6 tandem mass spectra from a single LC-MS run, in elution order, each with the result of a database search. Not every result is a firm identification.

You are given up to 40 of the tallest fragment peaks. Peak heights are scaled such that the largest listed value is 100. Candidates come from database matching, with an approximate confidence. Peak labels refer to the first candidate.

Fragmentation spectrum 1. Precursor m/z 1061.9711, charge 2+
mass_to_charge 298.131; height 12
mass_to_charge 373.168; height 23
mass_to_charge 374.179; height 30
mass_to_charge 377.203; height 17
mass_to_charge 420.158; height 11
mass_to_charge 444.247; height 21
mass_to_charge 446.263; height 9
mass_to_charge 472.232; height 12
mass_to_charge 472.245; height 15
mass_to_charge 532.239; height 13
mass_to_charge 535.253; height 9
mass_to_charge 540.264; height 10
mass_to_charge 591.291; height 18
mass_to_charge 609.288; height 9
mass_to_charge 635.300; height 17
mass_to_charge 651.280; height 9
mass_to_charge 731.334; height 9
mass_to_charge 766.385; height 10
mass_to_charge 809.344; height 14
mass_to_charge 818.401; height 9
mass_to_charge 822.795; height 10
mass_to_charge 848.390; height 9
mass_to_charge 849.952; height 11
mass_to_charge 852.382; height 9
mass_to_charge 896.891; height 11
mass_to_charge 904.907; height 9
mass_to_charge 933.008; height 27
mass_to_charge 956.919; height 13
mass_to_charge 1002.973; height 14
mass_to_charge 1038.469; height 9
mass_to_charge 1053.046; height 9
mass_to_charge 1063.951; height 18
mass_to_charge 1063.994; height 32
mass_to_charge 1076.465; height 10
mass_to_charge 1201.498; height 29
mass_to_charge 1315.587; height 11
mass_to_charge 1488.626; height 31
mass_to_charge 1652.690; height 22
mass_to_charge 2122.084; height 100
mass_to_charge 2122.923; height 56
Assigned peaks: 373.17 (b4), 377.20 (y3), 472.23 (b5), 609.29 (y5), 635.30 (b6), 809.34 (b7), 852.38 (y7), 1201.50 (y10), 1488.63 (y12), 2122.92 (p)
Likeliest peptide: DSLGVYC[Propionamide]IDAYNETMTEK [fairly high, 90%]
PTMs: propionamide on C7; Formula: C90H139N21O34S2; Theoretical neutral mass: 2121.9235 Da; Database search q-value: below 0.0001; Protein: TRPM8 channel-associated factor 1 (TCAF1, Q9Y4C2)

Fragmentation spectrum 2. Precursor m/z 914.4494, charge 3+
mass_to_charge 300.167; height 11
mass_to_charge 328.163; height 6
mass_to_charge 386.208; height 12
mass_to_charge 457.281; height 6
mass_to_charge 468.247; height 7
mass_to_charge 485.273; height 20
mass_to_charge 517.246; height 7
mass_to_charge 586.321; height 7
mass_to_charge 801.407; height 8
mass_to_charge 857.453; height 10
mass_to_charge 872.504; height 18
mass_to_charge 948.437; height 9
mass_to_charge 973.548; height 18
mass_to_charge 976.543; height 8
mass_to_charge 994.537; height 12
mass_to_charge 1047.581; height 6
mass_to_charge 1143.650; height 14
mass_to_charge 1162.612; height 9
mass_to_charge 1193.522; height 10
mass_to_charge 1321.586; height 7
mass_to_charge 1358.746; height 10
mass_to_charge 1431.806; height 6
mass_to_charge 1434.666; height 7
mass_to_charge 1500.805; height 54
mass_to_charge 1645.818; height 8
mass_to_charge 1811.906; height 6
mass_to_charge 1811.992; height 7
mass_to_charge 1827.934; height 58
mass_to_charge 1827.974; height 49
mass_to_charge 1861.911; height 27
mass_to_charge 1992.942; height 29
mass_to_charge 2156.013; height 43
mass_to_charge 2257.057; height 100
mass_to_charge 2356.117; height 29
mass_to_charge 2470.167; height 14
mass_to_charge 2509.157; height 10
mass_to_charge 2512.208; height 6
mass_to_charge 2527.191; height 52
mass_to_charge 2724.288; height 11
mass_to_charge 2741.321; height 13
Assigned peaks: 386.21 (b4), 468.25 (b5-NH3), 485.27 (b5), 586.32 (b6), 948.44 (y8), 1193.52 (y10), 1321.59 (y11), 1434.67 (y12), 1861.91 (y16), 1992.94 (y17), 2156.01 (y18), 2257.06 (y19), 2356.12 (y20), 2470.17 (y21), 2527.19 (y22), 2741.32 (p)
Likeliest peptide: TLGNVTYMSQVLIQC[Propionamide]AGSEEKNER [fairly high, 90%]
PTMs: propionamide on C15; Formula: C114H189N33O41S2; Theoretical neutral mass: 2740.3160 Da; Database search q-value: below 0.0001; Protein: Rho guanine nucleotide exchange factor 7 (ARHGEF7, Q14155)

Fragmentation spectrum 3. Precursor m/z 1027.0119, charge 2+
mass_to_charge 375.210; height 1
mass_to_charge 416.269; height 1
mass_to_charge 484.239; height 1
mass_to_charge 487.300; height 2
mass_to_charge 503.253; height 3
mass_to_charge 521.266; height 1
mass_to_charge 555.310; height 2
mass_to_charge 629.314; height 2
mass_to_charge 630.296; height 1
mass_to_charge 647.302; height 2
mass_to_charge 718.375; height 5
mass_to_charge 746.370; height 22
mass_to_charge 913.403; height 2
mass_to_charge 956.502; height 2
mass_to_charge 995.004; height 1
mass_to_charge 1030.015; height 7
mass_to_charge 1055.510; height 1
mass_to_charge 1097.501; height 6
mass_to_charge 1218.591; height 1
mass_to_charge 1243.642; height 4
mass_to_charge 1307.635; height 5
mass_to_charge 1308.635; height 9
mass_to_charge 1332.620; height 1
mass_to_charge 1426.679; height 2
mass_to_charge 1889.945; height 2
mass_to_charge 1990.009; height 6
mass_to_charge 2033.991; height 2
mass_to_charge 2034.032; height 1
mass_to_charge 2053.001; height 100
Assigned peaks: 484.24 (int. PLESG), 503.25 (b4), 647.30 (b6), 718.38 (a7), 746.37 (b7), 913.40 (y7), 956.50 (b9), 995.00 (p-CH4SO^2), 1097.50 (y9), 1243.64 (y11-CH4SO), 1307.64 (y11), 1889.95 (y17), 2053.00 (p)
Likeliest peptide: YPLESGVPLPSPMDLM[Oxidation]YK [low, 45%]; or YPLESGVPLPSPM[Oxidation]DLMYK [low, 45%]
Too few site-determining ions to place the modification firmly.
Protein: 1-phosphatidylinositol 4,5-bisphosphate phosphodiesterase beta-1 (PLCB1, Q9NQ66)

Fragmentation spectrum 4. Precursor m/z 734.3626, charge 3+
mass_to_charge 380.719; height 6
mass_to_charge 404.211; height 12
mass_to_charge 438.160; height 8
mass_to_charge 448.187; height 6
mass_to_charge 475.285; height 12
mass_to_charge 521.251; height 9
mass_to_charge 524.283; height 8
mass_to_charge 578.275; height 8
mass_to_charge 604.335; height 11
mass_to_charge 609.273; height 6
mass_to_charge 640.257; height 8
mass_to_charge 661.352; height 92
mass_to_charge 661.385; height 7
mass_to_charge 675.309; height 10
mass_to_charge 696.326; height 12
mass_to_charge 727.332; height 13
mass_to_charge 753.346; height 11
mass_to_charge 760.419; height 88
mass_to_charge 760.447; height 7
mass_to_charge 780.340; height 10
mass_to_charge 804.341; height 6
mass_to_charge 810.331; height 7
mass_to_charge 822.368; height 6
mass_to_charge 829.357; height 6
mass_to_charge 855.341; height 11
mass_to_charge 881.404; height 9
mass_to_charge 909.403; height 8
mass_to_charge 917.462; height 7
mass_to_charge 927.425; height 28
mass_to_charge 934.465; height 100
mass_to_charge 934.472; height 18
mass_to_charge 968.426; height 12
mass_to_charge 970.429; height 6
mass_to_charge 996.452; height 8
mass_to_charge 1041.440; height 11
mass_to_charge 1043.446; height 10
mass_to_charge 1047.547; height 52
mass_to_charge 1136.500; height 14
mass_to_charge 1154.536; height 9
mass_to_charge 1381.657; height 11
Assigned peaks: 380.72 (y8^2), 475.29 (y5), 524.28 (y10^2), 604.34 (y6), 661.35 (y7), 760.42 (y8), 780.34 (b7), 909.40 (b8-H2O), 934.47 (y9), 1041.44 (b9), 1047.55 (y10), 1136.50 (b10-H2O), 1154.54 (b10)
Likeliest peptide: SVSQGFC[Propionamide]FNILC[Propionamide]VGETGLGK [fairly high, 90%]
PTMs: propionamide on C7 and propionamide on C12; Formula: C96H153N25O30S2; Theoretical neutral mass: 2200.0657 Da; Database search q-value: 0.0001; Protein: Septin-6 (SEPTIN6, Q14141)

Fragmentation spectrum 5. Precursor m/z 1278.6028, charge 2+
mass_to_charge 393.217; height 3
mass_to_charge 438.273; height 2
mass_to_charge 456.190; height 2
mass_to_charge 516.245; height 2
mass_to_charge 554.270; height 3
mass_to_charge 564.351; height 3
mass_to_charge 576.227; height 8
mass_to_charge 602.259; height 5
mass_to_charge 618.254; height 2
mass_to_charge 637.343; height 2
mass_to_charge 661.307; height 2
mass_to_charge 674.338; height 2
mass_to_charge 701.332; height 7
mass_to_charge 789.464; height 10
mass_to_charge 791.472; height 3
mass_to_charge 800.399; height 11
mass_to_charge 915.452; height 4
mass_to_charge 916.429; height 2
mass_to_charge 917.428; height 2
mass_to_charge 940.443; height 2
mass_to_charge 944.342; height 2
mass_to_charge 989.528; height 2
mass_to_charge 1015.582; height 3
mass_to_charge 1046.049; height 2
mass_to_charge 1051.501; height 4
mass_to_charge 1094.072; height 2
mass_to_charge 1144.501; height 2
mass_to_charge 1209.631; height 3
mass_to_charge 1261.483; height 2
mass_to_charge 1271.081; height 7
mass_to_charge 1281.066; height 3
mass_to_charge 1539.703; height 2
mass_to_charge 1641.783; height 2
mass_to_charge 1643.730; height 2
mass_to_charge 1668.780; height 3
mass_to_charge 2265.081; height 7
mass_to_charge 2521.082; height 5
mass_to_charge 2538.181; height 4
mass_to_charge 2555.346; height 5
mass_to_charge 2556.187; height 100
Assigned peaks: 564.35 (y4), 602.26 (b4), 701.33 (b5), 789.46 (y6), 800.40 (b6), 1051.50 (y17^2), 1641.78 (y13), 2265.08 (y18), 2556.19 (p)
Likeliest peptide: YQYFVVDPM[Oxidation]AEYNMPQYILR [low, 50%]; or YQYFVVDPMAEYNM[Oxidation]PQYILR [low, 40%]
Too few site-determining ions to place the modification firmly.

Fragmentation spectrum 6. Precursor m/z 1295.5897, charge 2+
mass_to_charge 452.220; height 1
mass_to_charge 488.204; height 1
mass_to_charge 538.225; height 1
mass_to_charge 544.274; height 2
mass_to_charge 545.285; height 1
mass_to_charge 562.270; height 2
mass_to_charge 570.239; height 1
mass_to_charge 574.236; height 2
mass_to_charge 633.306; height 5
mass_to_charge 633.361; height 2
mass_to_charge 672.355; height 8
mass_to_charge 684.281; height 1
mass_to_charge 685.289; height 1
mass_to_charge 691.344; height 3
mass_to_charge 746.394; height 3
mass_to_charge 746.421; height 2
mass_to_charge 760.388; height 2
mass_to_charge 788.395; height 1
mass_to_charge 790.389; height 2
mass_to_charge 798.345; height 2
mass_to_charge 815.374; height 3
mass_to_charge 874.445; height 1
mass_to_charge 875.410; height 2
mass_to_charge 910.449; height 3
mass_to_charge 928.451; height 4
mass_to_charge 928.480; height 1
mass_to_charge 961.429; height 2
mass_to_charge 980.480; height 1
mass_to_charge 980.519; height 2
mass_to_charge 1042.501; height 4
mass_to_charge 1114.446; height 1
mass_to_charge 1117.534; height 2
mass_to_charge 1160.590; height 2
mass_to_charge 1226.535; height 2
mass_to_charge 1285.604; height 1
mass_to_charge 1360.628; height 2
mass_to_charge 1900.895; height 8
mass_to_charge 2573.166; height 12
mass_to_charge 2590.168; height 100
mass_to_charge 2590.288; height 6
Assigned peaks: 672.36 (y6), 684.28 (b6-H2O), 798.35 (b7-NH3), 815.37 (b7), 910.45 (b8-H2O), 928.45 (b8), 1042.50 (b9), 2590.17 (p)
Likeliest peptide: NEDLTELLNGMDEELDSPEELGK [low, 60%]

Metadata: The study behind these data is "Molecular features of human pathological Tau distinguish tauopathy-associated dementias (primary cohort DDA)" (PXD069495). organism=Homo sapiens. Sample conditions: material: cerebral cortex; clinical group: chronic traumatic encephalopathy; extract: sarkosyl-insoluble fraction. The protease used was trypsin. What were the spectra measured on? timsTOF Pro.